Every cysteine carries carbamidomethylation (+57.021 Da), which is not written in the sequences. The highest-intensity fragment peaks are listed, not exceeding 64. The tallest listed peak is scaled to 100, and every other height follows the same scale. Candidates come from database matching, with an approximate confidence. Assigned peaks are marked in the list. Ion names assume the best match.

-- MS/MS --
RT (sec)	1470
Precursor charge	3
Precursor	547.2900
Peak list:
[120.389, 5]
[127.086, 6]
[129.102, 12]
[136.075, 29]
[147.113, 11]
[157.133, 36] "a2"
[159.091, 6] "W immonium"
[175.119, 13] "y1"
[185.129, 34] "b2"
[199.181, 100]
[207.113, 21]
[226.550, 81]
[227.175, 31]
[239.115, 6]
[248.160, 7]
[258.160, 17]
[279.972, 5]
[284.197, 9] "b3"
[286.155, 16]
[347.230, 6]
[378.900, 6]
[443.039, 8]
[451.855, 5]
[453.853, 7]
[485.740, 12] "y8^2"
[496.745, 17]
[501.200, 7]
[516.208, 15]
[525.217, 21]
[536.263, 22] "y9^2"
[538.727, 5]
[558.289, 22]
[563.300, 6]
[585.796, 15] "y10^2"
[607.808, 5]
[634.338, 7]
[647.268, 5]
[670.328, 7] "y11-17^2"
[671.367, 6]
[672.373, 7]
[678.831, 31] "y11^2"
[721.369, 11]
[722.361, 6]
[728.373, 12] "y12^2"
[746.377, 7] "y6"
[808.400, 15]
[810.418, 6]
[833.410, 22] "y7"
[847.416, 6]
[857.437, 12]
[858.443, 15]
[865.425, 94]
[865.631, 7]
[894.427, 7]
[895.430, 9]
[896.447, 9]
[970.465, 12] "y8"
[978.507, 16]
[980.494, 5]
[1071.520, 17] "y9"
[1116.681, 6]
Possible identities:
1) ALVWVTHSEEQGKR, 99%
Chemical formula: C72H114N22O22 | Intensity explained: 26% | Bond coverage: 8 of 13 | Precursor neutral mass: 1638.848 Da
Further peaks fit a co-eluting peptide: LLGSSASEVTK [z=2] - y1 147.113, b2 227.175, y2 248.160, y3 347.230, y5 563.300, y6 634.338, y7 721.369, y8 808.400, y9 865.425, y10 978.507

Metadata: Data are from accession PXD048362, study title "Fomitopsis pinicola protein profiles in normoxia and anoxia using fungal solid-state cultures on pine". The sample comes from Fomitopsis pinicola. Proteolytic enzyme: trypsin. Acquisition was done on Orbitrap Exploris 480.